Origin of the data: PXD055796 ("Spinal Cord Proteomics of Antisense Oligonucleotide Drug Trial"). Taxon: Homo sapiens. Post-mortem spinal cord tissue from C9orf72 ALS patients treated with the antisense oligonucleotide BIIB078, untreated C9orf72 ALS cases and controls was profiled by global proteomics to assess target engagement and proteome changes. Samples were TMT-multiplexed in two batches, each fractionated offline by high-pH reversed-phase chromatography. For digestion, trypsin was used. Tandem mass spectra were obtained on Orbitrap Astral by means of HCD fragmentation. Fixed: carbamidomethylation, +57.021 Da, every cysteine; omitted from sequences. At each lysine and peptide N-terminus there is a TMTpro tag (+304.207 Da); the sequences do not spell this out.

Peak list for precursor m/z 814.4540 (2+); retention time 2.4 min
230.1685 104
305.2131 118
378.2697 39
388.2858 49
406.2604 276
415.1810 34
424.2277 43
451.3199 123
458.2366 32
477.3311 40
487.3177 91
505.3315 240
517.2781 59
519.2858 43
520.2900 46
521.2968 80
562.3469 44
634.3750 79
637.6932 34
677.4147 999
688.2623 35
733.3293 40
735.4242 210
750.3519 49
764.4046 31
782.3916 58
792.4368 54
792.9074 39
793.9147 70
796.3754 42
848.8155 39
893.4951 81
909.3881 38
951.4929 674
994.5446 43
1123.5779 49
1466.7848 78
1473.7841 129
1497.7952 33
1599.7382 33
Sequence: TVETTDPEK - confident
Chemical formula: C58[13C]14H120N12[15N]4O25
Monoisotopic mass: 1626.8962 Da
Error: -1.7 ppm
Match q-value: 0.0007
Protein: Rab GDP dissociation inhibitor alpha (GDI1, P31150)
Protein positions: 356-364
Species: Homo sapiens
Explained peaks:
230.1685 104 ?
305.2131 118 cleaved tag
378.2697 39 a1+
388.2858 49 ?
406.2604 276 b1+
415.1810 34 TTDP internal
424.2277 43 ?
451.3199 123 y1+
458.2366 32 ?
477.3311 40 a2+
487.3177 91 b2-H2O+
505.3315 240 b2+
517.2781 59 ?
519.2858 43 ?
520.2900 46 ?
521.2968 80 ?
562.3469 44 y2-H2O+
634.3750 79 b3+
637.6932 34 ?
677.4147 999 y3+
688.2623 35 ?
733.3293 40 ?
735.4242 210 b4+
750.3519 49 ?
764.4046 31 ?
782.3916 58 ?
792.4368 54 y4+
792.9074 39 ?
793.9147 70 ?
796.3754 42 ?
848.8155 39 ?
893.4951 81 y5+
909.3881 38 ?
951.4929 674 b6+
994.5446 43 y6+
1123.5779 49 y7+
1466.7848 78 ?
1473.7841 129 ?
1497.7952 33 ?
1599.7382 33 ?